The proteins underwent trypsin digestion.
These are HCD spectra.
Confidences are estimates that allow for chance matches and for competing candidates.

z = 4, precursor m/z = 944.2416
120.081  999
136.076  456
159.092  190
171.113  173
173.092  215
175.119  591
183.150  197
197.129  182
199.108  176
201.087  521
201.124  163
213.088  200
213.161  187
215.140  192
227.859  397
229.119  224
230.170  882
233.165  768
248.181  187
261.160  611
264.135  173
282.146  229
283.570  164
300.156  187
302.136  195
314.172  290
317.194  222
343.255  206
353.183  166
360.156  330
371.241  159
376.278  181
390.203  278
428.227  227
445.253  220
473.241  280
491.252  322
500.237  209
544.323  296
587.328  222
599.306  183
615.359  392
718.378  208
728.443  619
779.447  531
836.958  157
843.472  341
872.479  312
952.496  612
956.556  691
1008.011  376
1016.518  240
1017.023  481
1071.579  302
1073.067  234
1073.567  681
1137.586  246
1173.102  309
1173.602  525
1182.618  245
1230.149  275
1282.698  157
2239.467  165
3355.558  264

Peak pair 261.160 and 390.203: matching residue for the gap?
gap=129.043; residue=glutamate (E); residue mass=129.043

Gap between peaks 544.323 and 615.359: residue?
Delta = 71.036; match: alanine (A) (residue mass 71.037).

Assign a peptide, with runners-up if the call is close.
IFETINPTTAEVIAEIQC(+57.02)ADK(+229.16)EDIDIAVQAAR (confidence 99%)

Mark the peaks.
Imm-F at 120.081; internal AV at 171.113; internal TA at 173.092; y(1) at 175.119; internal TI-H2O at 197.129; internal PT at 199.108; internal AE at 201.087; internal EV-CO at 201.124; internal VI at 213.161; internal TI at 215.140; internal EV at 229.119; cleaved tag at 230.170; a(2) at 233.165; b(2) at 261.160; internal PTT-H2O at 282.146; internal PTT at 300.156; internal TAE at 302.136; internal IAE at 314.172; y(3) at 317.194; b(3) at 390.203; y(4)-NH3 at 428.227; y(4) at 445.253; b(4)-H2O at 473.241; b(4) at 491.252; internal PTTAE at 500.237; y(5) at 544.323; internal PTTAEV at 599.306; y(6) at 615.359; b(6) at 718.378; y(7) at 728.443; y(12)²⁺ at 779.447; y(13)²⁺ at 836.958; y(8) at 843.472; y(14)²⁺ at 872.479; y(15)²⁺ at 952.496; y(9) at 956.556; y(16)-NH3²⁺ at 1008.011; y(16)²⁺ at 1016.518; y(16)²⁺ 13C at 1017.023; y(10) at 1071.579; y(17)²⁺ at 1073.067; y(18)²⁺ at 1137.586; y(19)²⁺ at 1173.102; y(19)²⁺ 13C at 1173.602; y(11)-H2O at 1182.618

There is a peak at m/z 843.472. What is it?
The ion y(8) gives the peak at m/z 843.472; it corresponds to the last 8 residues (DIAVQAAR), charge 1+.

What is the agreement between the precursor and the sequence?
The deviation from the calculated m/z of 944.2422 is -0.6 ppm.

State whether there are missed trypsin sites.
Yes: after K21 (1 in all).

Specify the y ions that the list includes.
y1, y3, y4, y5, y6, y7, y8, y9, y10, y12, y13, y14, y15, y16, y17, y18 and y19.